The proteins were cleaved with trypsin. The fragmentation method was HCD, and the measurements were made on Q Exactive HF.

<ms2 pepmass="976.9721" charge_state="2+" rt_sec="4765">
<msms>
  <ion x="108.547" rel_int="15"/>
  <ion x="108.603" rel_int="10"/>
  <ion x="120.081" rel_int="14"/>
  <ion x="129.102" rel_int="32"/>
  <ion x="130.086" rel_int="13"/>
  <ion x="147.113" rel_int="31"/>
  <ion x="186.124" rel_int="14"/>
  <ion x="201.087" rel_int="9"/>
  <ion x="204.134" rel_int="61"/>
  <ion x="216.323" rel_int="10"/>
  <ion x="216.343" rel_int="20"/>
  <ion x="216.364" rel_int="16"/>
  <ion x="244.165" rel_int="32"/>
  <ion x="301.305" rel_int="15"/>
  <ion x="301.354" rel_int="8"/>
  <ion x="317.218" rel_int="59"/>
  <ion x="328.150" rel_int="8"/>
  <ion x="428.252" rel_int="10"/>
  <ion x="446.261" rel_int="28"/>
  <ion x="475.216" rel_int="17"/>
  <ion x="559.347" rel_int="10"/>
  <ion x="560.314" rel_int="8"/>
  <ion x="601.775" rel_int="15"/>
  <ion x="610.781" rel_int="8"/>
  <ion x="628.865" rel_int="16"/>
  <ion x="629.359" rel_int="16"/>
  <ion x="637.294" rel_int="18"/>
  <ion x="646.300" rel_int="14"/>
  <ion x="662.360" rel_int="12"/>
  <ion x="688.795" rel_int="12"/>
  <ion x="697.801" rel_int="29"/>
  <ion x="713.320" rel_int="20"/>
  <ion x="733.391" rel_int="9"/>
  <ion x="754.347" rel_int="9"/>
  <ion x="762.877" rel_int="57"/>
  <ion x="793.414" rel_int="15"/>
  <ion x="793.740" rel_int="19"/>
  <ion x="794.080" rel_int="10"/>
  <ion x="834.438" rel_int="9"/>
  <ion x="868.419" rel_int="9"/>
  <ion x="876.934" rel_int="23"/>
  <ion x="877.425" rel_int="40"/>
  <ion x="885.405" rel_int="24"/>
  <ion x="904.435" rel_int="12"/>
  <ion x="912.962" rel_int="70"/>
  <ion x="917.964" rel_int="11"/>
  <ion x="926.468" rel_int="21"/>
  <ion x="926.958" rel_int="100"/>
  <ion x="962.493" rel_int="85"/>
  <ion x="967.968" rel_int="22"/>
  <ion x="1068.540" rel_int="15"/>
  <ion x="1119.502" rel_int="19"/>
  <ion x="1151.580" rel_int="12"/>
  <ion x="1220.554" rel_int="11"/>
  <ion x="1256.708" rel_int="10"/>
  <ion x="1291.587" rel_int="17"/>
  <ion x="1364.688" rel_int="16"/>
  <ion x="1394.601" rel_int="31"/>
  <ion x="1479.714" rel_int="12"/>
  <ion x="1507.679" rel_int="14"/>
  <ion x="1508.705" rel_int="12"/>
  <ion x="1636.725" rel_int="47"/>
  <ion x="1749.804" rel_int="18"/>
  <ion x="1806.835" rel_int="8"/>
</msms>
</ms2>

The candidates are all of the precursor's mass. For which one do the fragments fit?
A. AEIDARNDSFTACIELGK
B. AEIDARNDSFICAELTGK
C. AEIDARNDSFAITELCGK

A, AEIDARNDSFTACIELGK.

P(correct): 99%
Matched peaks:
147.113  y1 +K
204.134  y2 +G
317.218  y3 +L
446.261  y4 +E
559.347  y5 +I
662.360  y6 +C
733.391  y7 +A
834.438  y8 +T
1068.540  y10 +SF
762.877  y14++
876.934  y16++ +ID
201.087  b2 +AE
885.405  b8
1119.502  b10 +SF
1220.554  b11 +T
610.781  b11++
1291.587  b12 +A
646.300  b12++
1394.601  b13 +C
697.801  b13++
1507.679  b14 +I
754.347  b14++
1636.725  b15 +E
1749.804  b16 +L
1806.835  b17 +G
129.102  y1-H2O
130.086  y1-NH3
186.124  y2-H2O
428.252  y4-H2O
868.419  y16-NH3++
601.775  b11-H2O++
637.294  b12-H2O++
688.795  b13-H2O++
967.968  prec-H2O++
120.081  imm(F)